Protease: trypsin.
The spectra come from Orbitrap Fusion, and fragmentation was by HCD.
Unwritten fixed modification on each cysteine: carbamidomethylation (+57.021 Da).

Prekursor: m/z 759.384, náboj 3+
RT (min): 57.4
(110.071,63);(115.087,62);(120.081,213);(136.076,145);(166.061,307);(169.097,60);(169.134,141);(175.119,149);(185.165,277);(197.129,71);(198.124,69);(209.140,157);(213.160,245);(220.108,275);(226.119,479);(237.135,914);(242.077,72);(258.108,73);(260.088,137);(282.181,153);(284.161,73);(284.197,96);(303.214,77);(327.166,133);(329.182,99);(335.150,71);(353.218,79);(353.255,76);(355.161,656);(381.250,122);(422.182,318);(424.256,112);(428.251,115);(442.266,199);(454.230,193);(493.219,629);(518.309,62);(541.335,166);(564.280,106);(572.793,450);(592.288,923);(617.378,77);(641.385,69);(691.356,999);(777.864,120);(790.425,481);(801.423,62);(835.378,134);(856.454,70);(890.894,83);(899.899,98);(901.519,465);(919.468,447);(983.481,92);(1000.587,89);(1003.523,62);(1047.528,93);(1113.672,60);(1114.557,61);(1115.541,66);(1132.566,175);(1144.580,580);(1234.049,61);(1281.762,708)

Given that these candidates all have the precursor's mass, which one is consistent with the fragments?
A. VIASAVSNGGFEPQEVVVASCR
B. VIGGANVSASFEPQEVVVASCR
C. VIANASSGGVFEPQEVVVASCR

A, which is VIASAVSNGGFEPQEVVVASCR.

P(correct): 99%
Annotated peaks: 120.081 = immonium F | 175.119 = y1 | 185.165 = a2 | 198.124 = int(PQ-CO) | 213.160 = b2 | 226.119 = int(PQ) | 258.108 = int(QE) | 284.197 = b3 | 329.182 = int(ASAV) | 335.150 = y2 | 353.218 = b4-H2O | 355.161 = int(EPQ) | 422.182 = y3 | 424.256 = b5-H2O | 442.266 = b5 | 454.230 = int(PQEV) | 493.219 = y4 | 541.335 = b6 | 564.280 = y10-NH3++ | 572.793 = y10++ | 592.288 = y5 | 691.356 = y6 | 790.425 = y7 | 856.454 = b10 | 919.468 = y8 | 1003.523 = b11 | 1047.528 = y9 | 1114.557 = b12-H2O | 1115.541 = b12-NH3 | 1132.566 = b12 | 1144.580 = y10